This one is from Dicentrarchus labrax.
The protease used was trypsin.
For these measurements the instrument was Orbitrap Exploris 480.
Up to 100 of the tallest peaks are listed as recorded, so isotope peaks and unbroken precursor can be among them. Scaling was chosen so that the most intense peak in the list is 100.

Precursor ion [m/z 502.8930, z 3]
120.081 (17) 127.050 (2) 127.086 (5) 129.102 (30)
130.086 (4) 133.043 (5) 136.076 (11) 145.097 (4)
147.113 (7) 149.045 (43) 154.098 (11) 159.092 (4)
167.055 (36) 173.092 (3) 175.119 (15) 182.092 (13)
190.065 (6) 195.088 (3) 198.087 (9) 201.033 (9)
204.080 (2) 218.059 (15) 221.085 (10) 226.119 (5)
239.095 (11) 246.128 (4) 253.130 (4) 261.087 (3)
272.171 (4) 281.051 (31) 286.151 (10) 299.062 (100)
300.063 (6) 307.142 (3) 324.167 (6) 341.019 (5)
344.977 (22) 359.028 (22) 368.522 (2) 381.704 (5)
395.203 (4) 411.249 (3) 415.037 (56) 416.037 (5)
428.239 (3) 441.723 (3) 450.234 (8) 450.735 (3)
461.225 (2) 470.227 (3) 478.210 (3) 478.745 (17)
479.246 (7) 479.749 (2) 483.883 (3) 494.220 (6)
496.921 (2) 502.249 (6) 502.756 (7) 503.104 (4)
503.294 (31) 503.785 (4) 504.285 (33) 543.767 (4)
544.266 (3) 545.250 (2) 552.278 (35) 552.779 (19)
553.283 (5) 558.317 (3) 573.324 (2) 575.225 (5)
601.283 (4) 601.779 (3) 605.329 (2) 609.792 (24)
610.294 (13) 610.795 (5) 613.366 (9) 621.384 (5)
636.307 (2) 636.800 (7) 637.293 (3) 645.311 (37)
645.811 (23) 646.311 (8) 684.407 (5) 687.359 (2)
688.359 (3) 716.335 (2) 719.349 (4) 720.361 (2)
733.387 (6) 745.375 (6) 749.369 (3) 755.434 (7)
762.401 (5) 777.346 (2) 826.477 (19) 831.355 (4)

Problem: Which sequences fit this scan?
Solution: GC[Carbamidomethyl]ADFGHGGGYRPR (99%)

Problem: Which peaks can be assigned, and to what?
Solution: [(120.081, "immonium F"), (133.043, "immonium C(cam)"), (136.076, "immonium Y"), (175.119, "y1"), (190.065, "a2"), (218.059, "b2"), (272.171, "y2"), (381.704, "y7++"), (411.249, "y3-NH3"), (441.723, "y8-NH3++"), (450.234, "y8++"), (450.735, "y8++ M+1"), (470.227, "y9-NH3++"), (478.745, "y9++"), (479.246, "y9++ M+1"), (479.749, "y9++ M+2"), (483.883, "y13+++"), (543.767, "y10-NH3++"), (544.266, "y10-NH3++ M+1"), (552.278, "y10++"), (552.779, "y10++ M+1"), (553.283, "y10++ M+2"), (573.324, "y4-H2O"), (601.283, "y11-NH3++"), (609.792, "y11++"), (610.294, "y11++ M+1"), (610.795, "y11++ M+2"), (636.307, "y12-H2O++"), (636.800, "y12-NH3++"), (645.311, "y12++"), (645.811, "y12++ M+1"), (646.311, "y12++ M+2"), (688.359, "y6-NH3"), (745.375, "y7-NH3"), (762.401, "y7")]